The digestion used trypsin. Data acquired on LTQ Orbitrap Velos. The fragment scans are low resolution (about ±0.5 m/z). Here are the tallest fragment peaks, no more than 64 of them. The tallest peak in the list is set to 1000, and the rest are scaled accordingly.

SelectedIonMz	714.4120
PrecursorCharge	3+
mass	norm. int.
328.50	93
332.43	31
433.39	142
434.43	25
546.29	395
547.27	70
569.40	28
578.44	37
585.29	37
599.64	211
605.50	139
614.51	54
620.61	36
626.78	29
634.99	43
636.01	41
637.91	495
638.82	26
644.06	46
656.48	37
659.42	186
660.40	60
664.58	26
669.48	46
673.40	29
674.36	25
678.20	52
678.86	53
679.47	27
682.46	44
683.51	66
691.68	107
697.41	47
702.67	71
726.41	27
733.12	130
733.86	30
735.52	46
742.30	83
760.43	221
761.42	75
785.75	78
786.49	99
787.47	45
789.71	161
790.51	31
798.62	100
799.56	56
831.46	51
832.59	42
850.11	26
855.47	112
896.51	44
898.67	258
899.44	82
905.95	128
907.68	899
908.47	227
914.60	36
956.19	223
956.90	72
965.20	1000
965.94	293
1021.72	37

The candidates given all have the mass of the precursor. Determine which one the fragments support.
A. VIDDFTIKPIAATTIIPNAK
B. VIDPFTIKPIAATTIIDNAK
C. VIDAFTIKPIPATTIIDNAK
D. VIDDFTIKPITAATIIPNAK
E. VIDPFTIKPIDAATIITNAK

(E)

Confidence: 0.99
Annotated peaks: 433.39 is y4 | 434.43 is y4+i | 546.29 is y5 | 547.27 is y5+i | 605.50 is y17³⁺ or y12-H2O²⁺ | 614.51 is y12²⁺ | 637.91 is y18-H2O³⁺ | 659.42 is y6 | 660.40 is y6+i | 673.40 is b6 | 691.68 is b13²⁺ | 733.12 is b14-H2O²⁺ | 760.43 is y7 | 761.42 is y7+i | 786.49 is b7 | 787.47 is b7+i | 789.71 is b15-H2O²⁺ | 798.62 is b15²⁺ | 831.46 is y8 | 855.47 is b16²⁺ | 898.67 is y17-H2O²⁺ | 905.95 is b17²⁺ | 907.68 is y17²⁺ | 914.60 is b8 | 956.19 is y18-H2O²⁺ | 965.20 is y18²⁺ | 1021.72 is y19²⁺